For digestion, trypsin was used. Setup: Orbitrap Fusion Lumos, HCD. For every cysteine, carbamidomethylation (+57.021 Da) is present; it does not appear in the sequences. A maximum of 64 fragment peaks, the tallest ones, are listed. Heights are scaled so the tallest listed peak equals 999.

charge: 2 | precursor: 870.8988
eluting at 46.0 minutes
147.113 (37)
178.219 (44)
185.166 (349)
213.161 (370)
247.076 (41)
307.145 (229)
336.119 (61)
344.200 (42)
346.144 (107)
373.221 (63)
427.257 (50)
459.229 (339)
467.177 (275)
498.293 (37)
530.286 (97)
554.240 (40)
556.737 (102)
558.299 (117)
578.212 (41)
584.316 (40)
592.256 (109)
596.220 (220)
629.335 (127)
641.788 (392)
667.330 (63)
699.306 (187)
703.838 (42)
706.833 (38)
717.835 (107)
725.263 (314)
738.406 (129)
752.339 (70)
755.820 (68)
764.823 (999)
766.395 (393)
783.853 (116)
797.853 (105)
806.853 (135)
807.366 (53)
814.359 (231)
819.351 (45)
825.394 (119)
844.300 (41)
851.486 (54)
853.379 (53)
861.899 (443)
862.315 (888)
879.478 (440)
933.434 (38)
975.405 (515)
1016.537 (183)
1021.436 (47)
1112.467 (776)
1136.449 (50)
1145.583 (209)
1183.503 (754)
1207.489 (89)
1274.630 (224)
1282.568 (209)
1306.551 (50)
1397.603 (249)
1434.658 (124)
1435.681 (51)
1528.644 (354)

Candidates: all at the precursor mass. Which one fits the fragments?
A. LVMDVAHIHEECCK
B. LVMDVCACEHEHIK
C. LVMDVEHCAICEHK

A (LVMDVAHIHEECCK). The number of matched b and y ions is 31 for A, 15 for B and 15 for C.

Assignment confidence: very strong, 99%
Ion assignments: 147.113 [y1], 185.166 [a2], 213.161 [b2], 247.076 [internal MD], 307.145 [y2], 344.200 [b3], 346.144 [internal VMD], 459.229 [b4], 467.177 [y3], 556.737 [y8^2+], 558.299 [b5], 578.212 [y4-18], 592.256 [y9^2+], 596.220 [y4], 629.335 [b6], 641.788 [y10^2+], 699.306 [y11^2+], 717.835 [b12^2+], 725.263 [y5], 755.820 [y12-18^2+], 764.823 [y12^2+], 766.395 [b7], 797.853 [b13^2+], 814.359 [y13^2+], 851.486 [a8], 861.899 [precursor-18^2+], 862.315 [y6], 879.478 [b8], 975.405 [y7], 1016.537 [b9], 1112.467 [y8], 1145.583 [b10], 1183.503 [y9], 1274.630 [b11], 1282.568 [y10], 1397.603 [y11], 1434.658 [b12], 1528.644 [y12]